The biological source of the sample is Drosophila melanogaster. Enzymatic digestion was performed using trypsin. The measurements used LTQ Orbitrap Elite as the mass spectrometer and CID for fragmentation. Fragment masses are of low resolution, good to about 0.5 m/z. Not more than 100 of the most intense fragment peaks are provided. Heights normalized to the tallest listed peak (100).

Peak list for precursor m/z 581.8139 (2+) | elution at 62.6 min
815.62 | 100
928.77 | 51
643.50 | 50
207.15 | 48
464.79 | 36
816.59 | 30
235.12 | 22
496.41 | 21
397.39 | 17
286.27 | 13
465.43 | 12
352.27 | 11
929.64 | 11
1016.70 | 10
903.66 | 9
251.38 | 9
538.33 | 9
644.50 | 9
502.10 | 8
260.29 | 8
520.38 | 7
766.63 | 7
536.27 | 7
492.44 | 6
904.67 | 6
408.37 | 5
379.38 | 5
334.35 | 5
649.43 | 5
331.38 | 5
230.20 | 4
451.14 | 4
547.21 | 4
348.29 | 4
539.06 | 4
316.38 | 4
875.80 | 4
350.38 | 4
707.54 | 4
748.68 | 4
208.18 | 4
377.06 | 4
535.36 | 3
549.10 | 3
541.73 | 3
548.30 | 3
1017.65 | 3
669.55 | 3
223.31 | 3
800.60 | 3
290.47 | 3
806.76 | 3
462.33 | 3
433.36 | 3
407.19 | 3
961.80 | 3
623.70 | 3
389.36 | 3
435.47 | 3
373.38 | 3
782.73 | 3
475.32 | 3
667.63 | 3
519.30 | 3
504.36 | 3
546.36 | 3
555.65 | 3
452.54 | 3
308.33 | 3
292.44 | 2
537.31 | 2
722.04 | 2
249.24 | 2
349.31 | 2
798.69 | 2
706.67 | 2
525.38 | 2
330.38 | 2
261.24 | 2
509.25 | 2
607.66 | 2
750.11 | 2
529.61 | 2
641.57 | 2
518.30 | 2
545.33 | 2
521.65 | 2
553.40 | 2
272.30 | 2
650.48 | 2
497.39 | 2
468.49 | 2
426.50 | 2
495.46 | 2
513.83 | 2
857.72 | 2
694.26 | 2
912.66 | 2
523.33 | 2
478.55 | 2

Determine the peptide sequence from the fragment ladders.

The precursor's neutral mass is 1161.613 Da, given m/z 581.8139 and charge 2+.

From a start of water plus a proton (19.018), the y ions read from the C-terminal end:
y2 260.29: +241.27 = a gap consistent with K/Q + L/I
y3 397.39: +137.10 = H
y4 496.41: +99.02 = V
y5 643.50: +147.09 = F
y6 815.62: +172.12 = D(+57.02)
y7 928.77: +113.15 = L/I
Step from the final y ion to the whole peptide (MH+): 233.85 = a gap consistent with A + Y, or F + S, or H + P, or M(+15.99) + S

Starting from a proton (1.007), the b series reads from the N-terminus:
b2 235.12: +234.11 = a gap consistent with A + Y, or F + S, or H + P, or M(+15.99) + S
b3 348.29: +113.17 = L/I
b4 520.38: +172.09 = D(+57.02)
b? 903.66: +383.28 = an open gap
b? 1016.70: +113.04 = L/I
Last b ion to MH+ minus water: 127.91 = K/Q

Together the steps give <234.11>LD[+57.0215]FVHL(K/Q), with each open stretch written as its mass. I and L are not distinguished.

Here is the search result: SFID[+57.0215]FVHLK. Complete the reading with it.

234.11 Da is SF, whose residues add up to 234.100.
Calculated mass 1161.618 Da; observed 1161.613 Da.

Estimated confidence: 90%
Assignments:
- a2, 207.15
- b2, 235.12
- y2, 260.29
- b3-H2O, 330.38
- b3, 348.29
- y3-H2O, 379.38
- y3, 397.39
- y7^2, 464.79
- y4, 496.41
- y4 13C, 497.39
- b4, 520.38
- y8^2, 538.33
- y5, 643.50
- y5 13C, 644.50
- b5-H2O, 649.43
- b5-H2O 13C, 650.48
- y6, 815.62
- y6 13C, 816.59
- b7, 903.66
- b7 13C, 904.67
- y7, 928.77
- y7 13C, 929.64
- b8, 1016.70
- b8 13C, 1017.65